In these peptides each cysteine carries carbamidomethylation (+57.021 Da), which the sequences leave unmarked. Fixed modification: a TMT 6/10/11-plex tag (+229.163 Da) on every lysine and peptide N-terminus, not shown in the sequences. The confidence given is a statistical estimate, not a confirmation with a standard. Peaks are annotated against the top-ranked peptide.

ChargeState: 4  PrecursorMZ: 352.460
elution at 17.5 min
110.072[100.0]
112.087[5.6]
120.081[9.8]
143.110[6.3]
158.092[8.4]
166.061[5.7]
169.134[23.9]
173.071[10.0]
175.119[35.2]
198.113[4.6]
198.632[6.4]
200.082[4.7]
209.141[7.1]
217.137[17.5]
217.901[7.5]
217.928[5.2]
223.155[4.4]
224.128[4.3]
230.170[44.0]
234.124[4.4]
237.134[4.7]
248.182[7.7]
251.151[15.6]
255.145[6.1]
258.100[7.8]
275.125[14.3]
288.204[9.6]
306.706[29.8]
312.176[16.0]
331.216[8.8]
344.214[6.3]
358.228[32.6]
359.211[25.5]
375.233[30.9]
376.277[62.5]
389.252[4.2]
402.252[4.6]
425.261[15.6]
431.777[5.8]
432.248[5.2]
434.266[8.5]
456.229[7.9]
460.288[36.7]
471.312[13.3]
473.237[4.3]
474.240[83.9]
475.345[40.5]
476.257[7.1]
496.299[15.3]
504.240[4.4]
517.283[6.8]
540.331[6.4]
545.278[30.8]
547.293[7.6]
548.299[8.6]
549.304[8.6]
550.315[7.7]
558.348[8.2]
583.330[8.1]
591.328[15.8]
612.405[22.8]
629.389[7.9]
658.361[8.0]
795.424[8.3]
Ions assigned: {"376.277": "y1", "475.345": "y2", "612.405": "y3", "306.706": "y3^2", "375.233": "y4^2", "431.777": "y5^2", "359.211": "b1", "474.240": "b2", "545.278": "b3", "658.361": "b4", "795.424": "b5", "456.229": "b2-H2O", "331.216": "a1", "517.283": "a3", "209.141": "internal HV-CO", "223.155": "internal LH-CO", "237.134": "internal HV", "251.151": "internal LH", "275.125": "internal HH", "110.072": "H immonium", "230.170": "intact tag"}
Call: EDALHHVK, high
Molecular formula: C57[13C]8H105N15[15N]2O17 | Observed mass: 1405.811 Da | Order taken from the database: none

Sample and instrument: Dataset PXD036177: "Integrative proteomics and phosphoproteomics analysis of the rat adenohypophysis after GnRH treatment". The biological source of the sample is Rattus norvegicus. The sample: material: adenohypophysis; multiplexed conditions: negative control and GnRH (gonadorelin) treated. The digesting enzyme was trypsin. Run on Q Exactive HF, fragmented with HCD.